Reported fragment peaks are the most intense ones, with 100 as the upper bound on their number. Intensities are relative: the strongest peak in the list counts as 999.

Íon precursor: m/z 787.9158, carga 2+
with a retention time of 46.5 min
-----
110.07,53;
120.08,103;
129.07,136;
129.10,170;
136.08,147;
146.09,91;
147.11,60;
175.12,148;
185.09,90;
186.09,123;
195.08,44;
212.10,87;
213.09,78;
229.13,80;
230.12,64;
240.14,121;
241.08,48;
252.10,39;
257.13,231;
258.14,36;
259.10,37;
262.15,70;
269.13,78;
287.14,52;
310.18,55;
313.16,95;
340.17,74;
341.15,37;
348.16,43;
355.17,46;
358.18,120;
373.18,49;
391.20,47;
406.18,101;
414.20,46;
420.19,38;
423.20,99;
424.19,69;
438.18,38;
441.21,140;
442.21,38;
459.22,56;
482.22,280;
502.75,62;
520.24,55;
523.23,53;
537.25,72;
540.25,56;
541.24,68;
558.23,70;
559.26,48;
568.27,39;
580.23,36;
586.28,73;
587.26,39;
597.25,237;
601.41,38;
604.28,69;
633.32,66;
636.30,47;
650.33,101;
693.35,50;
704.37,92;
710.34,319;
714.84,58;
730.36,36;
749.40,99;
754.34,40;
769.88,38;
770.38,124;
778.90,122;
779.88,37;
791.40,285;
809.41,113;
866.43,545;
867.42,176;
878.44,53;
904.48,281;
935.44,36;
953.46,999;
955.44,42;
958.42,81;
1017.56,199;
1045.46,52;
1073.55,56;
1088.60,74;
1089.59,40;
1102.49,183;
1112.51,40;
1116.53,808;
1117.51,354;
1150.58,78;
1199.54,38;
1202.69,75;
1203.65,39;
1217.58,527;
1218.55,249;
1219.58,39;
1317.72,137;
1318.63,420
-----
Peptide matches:
  EKDNALLSAIEESR | 99%
Calculated monoisotopic mass: 1573.7948 Da | Precursor mass error: +14.1 ppm | Share of listed intensity explained: 16% | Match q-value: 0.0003 | Source protein: Nuclear pore complex protein Nup93 (NUP93, Q8N1F7) | Measured neutral mass: 1573.817 Da | Cleavage: one end was not made by the enzyme
Peak labels: 175.12 y1, 240.14 b2-H2O, 258.14 b2, 262.15 y2, 355.17 b3-H2O, 373.18 b3, 391.20 y3, 520.24 y4, 540.25 b5-H2O, 541.24 b5-NH3, 633.32 y5, 650.33 y12-H2O^2, 704.37 y6, 778.90 parent-H2O^2, 791.40 y7, 904.48 y8, 1017.56 y9, 1088.60 y10

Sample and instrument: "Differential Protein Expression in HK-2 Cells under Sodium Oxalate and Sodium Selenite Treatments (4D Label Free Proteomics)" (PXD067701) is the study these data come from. This one is from Homo sapiens. Recorded for this sample: strain: HK-2; material: cells; treatment: sodium oxalate. Enzymatic digestion was performed using trypsin. Note that the data were acquired on Q Exactive with HCD fragmentation.